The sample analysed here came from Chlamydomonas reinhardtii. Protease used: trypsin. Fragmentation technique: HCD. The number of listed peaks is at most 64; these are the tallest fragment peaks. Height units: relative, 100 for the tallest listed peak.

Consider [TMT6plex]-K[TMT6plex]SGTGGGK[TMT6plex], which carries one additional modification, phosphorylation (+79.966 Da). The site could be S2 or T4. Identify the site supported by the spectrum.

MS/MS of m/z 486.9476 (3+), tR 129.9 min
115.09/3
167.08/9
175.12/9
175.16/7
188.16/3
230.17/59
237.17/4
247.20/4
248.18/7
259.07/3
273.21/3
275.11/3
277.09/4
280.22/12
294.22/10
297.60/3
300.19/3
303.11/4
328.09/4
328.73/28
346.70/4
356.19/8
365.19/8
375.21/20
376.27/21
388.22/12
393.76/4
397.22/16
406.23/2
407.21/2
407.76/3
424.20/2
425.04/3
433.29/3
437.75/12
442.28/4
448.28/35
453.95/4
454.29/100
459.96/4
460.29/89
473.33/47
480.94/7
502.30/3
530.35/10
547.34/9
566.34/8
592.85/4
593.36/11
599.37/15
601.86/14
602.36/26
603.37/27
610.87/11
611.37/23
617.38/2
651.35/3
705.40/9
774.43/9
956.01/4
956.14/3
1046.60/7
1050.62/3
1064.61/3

The modification is on S2: [TMT6plex]-K[TMT6plex]S[Phospho]GTGGGK[TMT6plex]. Take b3++ at 406.23 and y6+ at 705.40: this evidence fits S2 and not T4.

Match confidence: 99%
Identified fragments: 230.17: whole tag; 294.22: b1++; 328.73: b2-H3PO4++; 376.27: y1+; 397.22: b3-H2O++; 406.23: b3++; 407.76: b4-H3PO4++; 433.29: y2+; 454.29: p-H3PO4+++; 480.94: p-H2O+++; 547.34: y4+; 705.40: y6+; 774.43: y7-H3PO4+